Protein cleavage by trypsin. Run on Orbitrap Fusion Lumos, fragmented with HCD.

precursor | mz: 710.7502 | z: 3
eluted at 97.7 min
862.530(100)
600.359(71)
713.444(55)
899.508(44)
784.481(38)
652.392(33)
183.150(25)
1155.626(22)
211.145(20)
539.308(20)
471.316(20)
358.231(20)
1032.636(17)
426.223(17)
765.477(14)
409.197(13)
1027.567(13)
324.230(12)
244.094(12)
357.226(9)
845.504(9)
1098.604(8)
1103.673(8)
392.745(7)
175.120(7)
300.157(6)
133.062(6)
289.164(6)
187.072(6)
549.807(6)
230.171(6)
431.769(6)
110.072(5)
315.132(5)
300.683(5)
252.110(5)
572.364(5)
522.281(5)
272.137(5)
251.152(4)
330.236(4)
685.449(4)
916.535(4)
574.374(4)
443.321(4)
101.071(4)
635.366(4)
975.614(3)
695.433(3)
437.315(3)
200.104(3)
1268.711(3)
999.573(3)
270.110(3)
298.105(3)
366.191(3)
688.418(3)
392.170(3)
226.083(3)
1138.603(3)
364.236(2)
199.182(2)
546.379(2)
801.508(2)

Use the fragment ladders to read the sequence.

The precursor at m/z 710.7502, charge 3+, has a neutral mass of 2129.229 Da.

Stepping through the y ions from the C-terminus, beginning from water plus a proton (19.018):
y1 175.120: +156.102 = R
y2 289.164: +114.044 = N
y3 426.223: +137.059 = H
y4 539.308: +113.085 = L/I
y5 652.392: +113.084 = L/I
y6 765.477: +113.085 = L/I
y7 862.530: +97.053 = P
y8 975.614: +113.084 = L/I
y9 1032.636: +57.022 = G
y10 1103.673: +71.037 = A
MH+ - last y ion: 1026.56 = an unassigned stretch

b series (read from the N-terminus; start 1.007, a proton):
b1 358.231: +357.224 = Q with the terminal +229.16
b2 471.316: +113.085 = L/I
b3 600.359: +129.043 = E
b4 713.444: +113.085 = L/I
b5 784.481: +71.037 = A
b6 899.508: +115.027 = D
b7 1027.567: +128.059 = Q
b8 1098.604: +71.037 = A
b9 1155.626: +57.022 = G
b10 1268.711: +113.085 = L/I

The peptide matched here is [+229.1629]-QIELADQAGLPIIIHNR; its mass is calculated as 2129.216 Da. Caveat: nothing in these steps tells L from I.

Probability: 0.99
Peak labels: 101.07 [Q immonium]; 110.07 [H immonium]; 175.12 [y1]; 183.15 [internal-LP-CO]; 187.07 [internal-AD]; 200.10 [internal-QA]; 211.15 [internal-LP]; 230.17 [tag ion]; 244.09 [internal-DQ]; 251.15 [internal-IH]; 252.11 [internal-HN]; 272.14 [y2-NH3]; 289.16 [y2]; 300.16 [internal-LAD]; 315.13 [internal-ADQ]; 324.23 [internal-LPI]; 330.24 [a1]; 358.23 [b1]; 364.24 [internal-IIH]; 409.20 [y3-NH3]; 426.22 [y3]; 431.77 [y7 2+]; 437.32 [internal-LPII]; 443.32 [a2]; 471.32 [b2]; 522.28 [y4-NH3]; 539.31 [y4]; 572.36 [a3]; 574.37 [internal-PIIIH]; 600.36 [b3]; 635.37 [y5-NH3]; 652.39 [y5]; 685.45 [a4]; 688.42 [internal-PIIIHN]; 695.43 [b4-H2O]; 713.44 [b4]; 765.48 [y6]; 784.48 [b5]; 845.50 [y7-NH3]; 862.53 [y7]; 899.51 [b6]; 975.61 [y8]; 999.57 [a7]; 1027.57 [b7]; 1032.64 [y9]; 1098.60 [b8]; 1103.67 [y10]; 1138.60 [b9-NH3]; 1155.63 [b9]; 1268.71 [b10]